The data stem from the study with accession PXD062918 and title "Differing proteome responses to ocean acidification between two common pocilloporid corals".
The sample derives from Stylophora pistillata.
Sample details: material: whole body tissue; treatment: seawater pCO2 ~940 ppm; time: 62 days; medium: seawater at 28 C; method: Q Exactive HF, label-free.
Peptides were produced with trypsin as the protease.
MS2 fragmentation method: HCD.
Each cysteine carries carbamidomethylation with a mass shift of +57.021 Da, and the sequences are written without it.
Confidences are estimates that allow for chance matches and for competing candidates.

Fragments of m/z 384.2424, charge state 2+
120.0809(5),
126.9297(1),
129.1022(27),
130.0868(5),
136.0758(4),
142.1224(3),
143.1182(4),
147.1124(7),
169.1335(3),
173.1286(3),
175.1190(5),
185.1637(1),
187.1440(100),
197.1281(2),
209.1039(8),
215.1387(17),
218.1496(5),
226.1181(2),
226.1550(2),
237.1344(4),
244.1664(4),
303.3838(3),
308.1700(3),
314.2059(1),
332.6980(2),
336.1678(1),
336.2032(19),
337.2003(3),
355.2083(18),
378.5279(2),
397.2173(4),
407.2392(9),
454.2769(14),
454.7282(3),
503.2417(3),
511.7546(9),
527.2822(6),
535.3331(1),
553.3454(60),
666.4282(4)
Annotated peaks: 147.1124 -> y1, 218.1496 -> y2, 355.2083 -> y3, 454.2769 -> y4, 553.3454 -> y5, 666.4282 -> y6, 215.1387 -> b2, 314.2059 -> b3, 129.1022 -> y1-H2O, 130.0868 -> y1-NH3, 337.2003 -> y3-H2O, 197.1281 -> b2-H2O, 187.1440 -> a2, 209.1039 -> internal HA, 237.1344 -> internal VH, 308.1700 -> internal VHA, 336.2032 -> internal VVH, 407.2392 -> internal VVHA
Candidates, best first:
  TIVVHAK (confidence 99%)
Calculated monoisotopic mass: 766.4701 Da
Precursor mass error: +0.2 ppm
Bond coverage: 6 of 6
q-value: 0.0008